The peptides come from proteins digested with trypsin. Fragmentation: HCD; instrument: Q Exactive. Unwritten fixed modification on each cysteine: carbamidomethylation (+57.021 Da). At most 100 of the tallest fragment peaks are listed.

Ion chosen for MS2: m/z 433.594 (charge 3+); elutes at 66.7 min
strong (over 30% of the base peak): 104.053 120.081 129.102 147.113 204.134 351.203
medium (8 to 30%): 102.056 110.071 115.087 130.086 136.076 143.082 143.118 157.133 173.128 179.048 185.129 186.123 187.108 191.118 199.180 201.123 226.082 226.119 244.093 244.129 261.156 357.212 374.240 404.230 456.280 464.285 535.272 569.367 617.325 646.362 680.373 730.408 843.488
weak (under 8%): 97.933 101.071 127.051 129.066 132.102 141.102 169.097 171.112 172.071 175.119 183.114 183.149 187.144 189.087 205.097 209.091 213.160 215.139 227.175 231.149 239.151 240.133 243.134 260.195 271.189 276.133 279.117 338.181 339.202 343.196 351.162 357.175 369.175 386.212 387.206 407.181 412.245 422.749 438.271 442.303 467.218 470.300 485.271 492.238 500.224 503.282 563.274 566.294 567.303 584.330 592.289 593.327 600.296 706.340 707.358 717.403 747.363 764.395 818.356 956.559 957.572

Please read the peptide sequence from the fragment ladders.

Neutral mass 1297.760 Da (precursor m/z 433.594, 3+).

The y series goes from the C-terminus, and its starting value is water plus a proton (19.018):
y1 147.113: +128.095 = K
y2 261.156: +114.043 = N
y3 374.240: +113.084 = L/I
y4 503.282: +129.042 = E
y5 617.325: +114.043 = N
y6 730.408: +113.083 = L/I
y7 843.488: +113.080 = L/I
Gap from the last y ion to MH+: 455.28 = unidentified residues

b ladder, read from the N-terminal end, beginning with a proton (1.007):
b 343.196: +342.189 = a gap that could be R + W
b 456.280: +113.084 = L/I
b 569.367: +113.087 = L/I

Reading, N- to C-terminus: {342.189}LLLNELNK (unresolved stretches are given as masses). Leu and Ile weigh the same, so both are written L.

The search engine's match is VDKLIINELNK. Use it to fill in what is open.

342.189 Da is VDK, whose residues add up to 342.190.
Calculated mass 1297.761 Da; observed 1297.760 Da.

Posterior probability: 0.99
Marked peaks: 102.056 [E immonium], 129.102 [y1-H2O], 130.086 [y1-NH3], 147.113 [y1], 187.108 [a2], 244.129 [y2-NH3], 261.156 [y2], 343.196 [b3], 357.175 [int. INE], 357.212 [y3-NH3], 374.240 [y3], 438.271 [b4-H2O], 456.280 [b4], 470.300 [int. DKLI], 485.271 [y4-H2O], 503.282 [y4], 569.367 [b5], 600.296 [y5-NH3], 617.325 [y5], 730.408 [y6], 843.488 [y7]